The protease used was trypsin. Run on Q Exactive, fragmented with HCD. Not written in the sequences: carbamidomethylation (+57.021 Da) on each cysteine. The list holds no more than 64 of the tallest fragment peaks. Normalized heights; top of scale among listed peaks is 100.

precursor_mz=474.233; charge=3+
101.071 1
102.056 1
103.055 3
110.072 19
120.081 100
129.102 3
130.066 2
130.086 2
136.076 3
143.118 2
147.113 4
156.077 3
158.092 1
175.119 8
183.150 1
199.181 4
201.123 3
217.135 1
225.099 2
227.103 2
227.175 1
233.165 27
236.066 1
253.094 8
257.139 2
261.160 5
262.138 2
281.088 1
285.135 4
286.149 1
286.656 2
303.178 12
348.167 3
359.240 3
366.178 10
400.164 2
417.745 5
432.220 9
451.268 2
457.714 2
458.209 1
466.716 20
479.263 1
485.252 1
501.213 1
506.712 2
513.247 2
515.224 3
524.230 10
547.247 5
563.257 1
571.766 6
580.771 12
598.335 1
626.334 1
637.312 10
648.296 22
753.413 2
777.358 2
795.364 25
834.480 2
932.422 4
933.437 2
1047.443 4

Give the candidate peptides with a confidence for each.
FLLDHFTDEQR (0.99)

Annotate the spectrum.
175.119: y1 | 303.178: y2 | 432.220: y3 | 547.247: y4 | 648.296: y5 | 795.364: y6 | 932.422: y7 | 466.716: y7++ | 1047.443: y8 | 524.230: y8++ | 580.771: y9++ | 637.312: y10++ | 261.160: b2 | 626.334: b5 | 158.092: y1-NH3 | 286.149: y2-NH3 | 777.358: y6-H2O | 457.714: y7-H2O++ | 515.224: y8-H2O++ | 571.766: y9-H2O++ | 233.165: a2 | 598.335: a5 | 199.181: int LL-CO | 225.099: int DH-CO | 227.175: int LL | 253.094: int DH | 257.139: int HF-CO | 285.135: int HF | 366.178: int LDH | 400.164: int DHF | 479.263: int LLDH | 501.213: int DHFT | 513.247: int LDHF | 101.071: imm(Q) | 102.056: imm(E) | 110.072: imm(H) | 120.081: imm(F)

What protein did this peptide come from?
Condensin-2 complex subunit D3 (NCAPD3, A0A8V1A9M5, Gallus gallus), residues 1108 to 1118.

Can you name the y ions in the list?
y1, y2, y3, y4, y5, y6, y7, y8, y9 and y10.

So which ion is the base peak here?
m/z 120.081 is due to imm(F), that is, the immonium ion of phenylalanine.